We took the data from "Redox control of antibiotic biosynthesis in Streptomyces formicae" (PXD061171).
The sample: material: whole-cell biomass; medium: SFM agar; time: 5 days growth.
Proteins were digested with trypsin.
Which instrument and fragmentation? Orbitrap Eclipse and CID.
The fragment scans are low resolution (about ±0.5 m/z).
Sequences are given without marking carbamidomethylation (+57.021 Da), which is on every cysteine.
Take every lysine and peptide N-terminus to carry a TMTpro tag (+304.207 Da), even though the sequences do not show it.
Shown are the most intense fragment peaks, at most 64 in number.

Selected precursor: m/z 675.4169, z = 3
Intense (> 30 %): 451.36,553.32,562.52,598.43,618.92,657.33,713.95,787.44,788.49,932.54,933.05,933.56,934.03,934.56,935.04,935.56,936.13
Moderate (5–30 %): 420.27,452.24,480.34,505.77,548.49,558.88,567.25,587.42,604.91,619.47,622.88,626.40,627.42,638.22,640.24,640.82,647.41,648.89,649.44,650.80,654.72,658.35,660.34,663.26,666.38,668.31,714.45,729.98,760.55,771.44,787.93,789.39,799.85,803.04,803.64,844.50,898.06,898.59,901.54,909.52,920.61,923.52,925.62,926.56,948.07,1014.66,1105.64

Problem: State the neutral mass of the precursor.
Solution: M = (m/z − 1.00728) × 3 = 2023.229 Da.

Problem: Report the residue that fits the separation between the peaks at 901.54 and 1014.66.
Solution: Subtraction gives 113.12, which matches the residue mass of leucine or isoleucine (L/I) (113.08).

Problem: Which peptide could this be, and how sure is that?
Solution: DKASLIW[Trp->Kynurenin]FK
ID confidence: 90%
Lower-ranked matches: none in contention

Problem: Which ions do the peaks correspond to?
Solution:
- 420.27: b1
- 451.36: y1
- 452.24: y1 isotope
- 505.77: b4++
- 562.52: b5++
- 598.43: y2
- 618.92: b6++
- 713.95: b7++
- 771.44: y3-NH3
- 787.44: b8++
- 788.49: y3
- 789.39: y3 isotope
- 803.04: y8++
- 901.54: y4
- 923.52: b3
- 1014.66: y5

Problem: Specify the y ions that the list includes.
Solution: y1, y2, y3, y4, y5 and y8.